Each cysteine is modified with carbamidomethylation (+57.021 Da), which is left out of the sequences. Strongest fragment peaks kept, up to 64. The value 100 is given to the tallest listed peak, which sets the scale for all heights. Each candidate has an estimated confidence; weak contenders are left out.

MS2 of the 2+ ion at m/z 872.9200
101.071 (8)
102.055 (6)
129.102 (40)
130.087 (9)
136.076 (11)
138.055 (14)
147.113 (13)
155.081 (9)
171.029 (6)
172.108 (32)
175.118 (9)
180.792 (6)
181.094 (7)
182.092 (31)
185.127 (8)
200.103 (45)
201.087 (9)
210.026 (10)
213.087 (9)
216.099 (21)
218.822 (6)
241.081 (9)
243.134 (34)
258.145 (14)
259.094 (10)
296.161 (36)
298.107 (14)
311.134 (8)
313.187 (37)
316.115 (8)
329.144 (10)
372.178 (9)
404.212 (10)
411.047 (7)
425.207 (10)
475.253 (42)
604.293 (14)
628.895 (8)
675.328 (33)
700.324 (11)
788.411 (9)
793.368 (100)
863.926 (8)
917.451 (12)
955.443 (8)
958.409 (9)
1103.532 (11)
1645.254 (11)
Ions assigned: 147.11 y(1)+ +K | 404.21 y(3)+ +QE | 475.25 y(4)+ +A | 604.29 y(5)+ +E | 675.33 y(6)+ +A | 788.41 y(7)+ +L | 917.45 y(8)+ +E | 1103.53 y(10)+ +N(+0.98)A | 200.10 b(2)+ +QA | 313.19 b(3)+ +L | 129.10 y(1)-H2O+ | 130.09 y(1)-NH3+ | 258.15 y(2)-H2O+ | 182.09 b(2)-H2O+ | 296.16 b(3)-NH3+ | 425.21 b(4)-NH3+ | 101.07 a(1)+ | 172.11 a(2)+ | 863.93 precursor-H2O++ | 185.13 internal AL | 201.09 internal EA | 241.08 internal EE-H2O | 243.13 internal LE | 259.09 internal EE | 311.13 internal EAQ-H2O | 316.12 internal EAN(+0.98) | 329.14 internal EAQ | 372.18 internal LEE | 102.06 immonium E
Match: QALEEAN(+0.98)AELAEAQEK (confidence 85%) / QALEEANAELAEAQEK selected as M+1 (confidence 15%)
Modified residues: deamidation on N7
Elemental formula: C72H117N19O31
Calculated monoisotopic mass: 1743.8163 Da
Mass error: +5.2 ppm
Explained intensity: 66%
Bonds covered: 10 of 15
Protein: Dynein axonemal heavy chain 17 (DNAH17, Q9UFH2)
Taxon: Homo sapiens
Observed mass: 1743.825 Da
Residues the ladder does not order: Q1-A2, E4-A6, N7-A8, Q14-E15

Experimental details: Source organism: Homo sapiens. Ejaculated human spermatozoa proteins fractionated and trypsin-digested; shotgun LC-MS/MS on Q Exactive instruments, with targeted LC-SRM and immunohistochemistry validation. The sample: material: ejaculated spermatozoa. Protease used: trypsin. Tandem mass spectra were obtained by HCD.